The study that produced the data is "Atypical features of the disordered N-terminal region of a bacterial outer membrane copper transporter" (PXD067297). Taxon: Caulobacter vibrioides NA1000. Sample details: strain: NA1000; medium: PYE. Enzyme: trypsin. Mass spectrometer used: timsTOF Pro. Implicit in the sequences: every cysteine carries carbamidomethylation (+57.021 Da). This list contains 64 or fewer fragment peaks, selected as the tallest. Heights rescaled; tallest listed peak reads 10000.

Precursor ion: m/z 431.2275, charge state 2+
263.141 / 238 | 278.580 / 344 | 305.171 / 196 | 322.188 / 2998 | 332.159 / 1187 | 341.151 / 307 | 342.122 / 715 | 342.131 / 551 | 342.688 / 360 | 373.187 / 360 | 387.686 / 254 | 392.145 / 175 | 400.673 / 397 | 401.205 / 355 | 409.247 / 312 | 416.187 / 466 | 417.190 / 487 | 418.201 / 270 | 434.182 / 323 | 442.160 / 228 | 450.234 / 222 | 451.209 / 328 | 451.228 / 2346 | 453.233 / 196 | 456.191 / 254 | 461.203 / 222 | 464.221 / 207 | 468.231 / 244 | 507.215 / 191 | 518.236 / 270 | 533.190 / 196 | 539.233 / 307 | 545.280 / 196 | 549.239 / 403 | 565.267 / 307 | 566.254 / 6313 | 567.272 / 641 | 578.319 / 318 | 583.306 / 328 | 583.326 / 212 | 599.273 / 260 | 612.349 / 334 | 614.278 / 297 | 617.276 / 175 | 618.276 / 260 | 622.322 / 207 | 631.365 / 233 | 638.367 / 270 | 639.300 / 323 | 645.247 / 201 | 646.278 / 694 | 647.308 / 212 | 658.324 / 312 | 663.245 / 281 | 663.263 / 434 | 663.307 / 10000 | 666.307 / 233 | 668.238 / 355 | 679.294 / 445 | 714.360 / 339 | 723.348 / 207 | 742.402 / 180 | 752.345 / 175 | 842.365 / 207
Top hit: VVPDEFR
Probability correct: 0.98
Molecular formula: C39H60N10O12 | Calculated mass: 860.4392 Da | Intensity explained: 59% | Backbone bonds with an ion: 4 of 6 | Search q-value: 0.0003 | Protein match: Beta-barrel assembly machine (BAM) protein BamF (bamF, A0A0H3C6G4) | Measured neutral mass: 860.440 Da | Order not shown by the fragments: F6-R7
Matched peaks:
263.141 / 238 (none) | 278.580 / 344 (none) | 305.171 / 196 (none) | 322.188 / 2998 (y2) | 332.159 / 1187 (y5^2) | 341.151 / 307 (none) | 342.122 / 715 (none) | 342.131 / 551 (int PDE) | 342.688 / 360 (none) | 373.187 / 360 (none) | 387.686 / 254 (none) | 392.145 / 175 (int DEF) | 400.673 / 397 (none) | 401.205 / 355 (none) | 409.247 / 312 (none) | 416.187 / 466 (none) | 417.190 / 487 (none) | 418.201 / 270 (none) | 434.182 / 323 (none) | 442.160 / 228 (none) | 450.234 / 222 (none) | 451.209 / 328 (none) | 451.228 / 2346 (y3) | 453.233 / 196 (none) | 456.191 / 254 (none) | 461.203 / 222 (none) | 464.221 / 207 (none) | 468.231 / 244 (none) | 507.215 / 191 (none) | 518.236 / 270 (none) | 533.190 / 196 (none) | 539.233 / 307 (none) | 545.280 / 196 (none) | 549.239 / 403 (none) | 565.267 / 307 (none) | 566.254 / 6313 (y4) | 567.272 / 641 (none) | 578.319 / 318 (none) | 583.306 / 328 (none) | 583.326 / 212 (none) | 599.273 / 260 (none) | 612.349 / 334 (none) | 614.278 / 297 (none) | 617.276 / 175 (none) | 618.276 / 260 (none) | 622.322 / 207 (none) | 631.365 / 233 (none) | 638.367 / 270 (none) | 639.300 / 323 (none) | 645.247 / 201 (none) | 646.278 / 694 (y5-NH3) | 647.308 / 212 (none) | 658.324 / 312 (none) | 663.245 / 281 (none) | 663.263 / 434 (none) | 663.307 / 10000 (y5) | 666.307 / 233 (none) | 668.238 / 355 (none) | 679.294 / 445 (none) | 714.360 / 339 (none) | 723.348 / 207 (none) | 742.402 / 180 (none) | 752.345 / 175 (none) | 842.365 / 207 (none)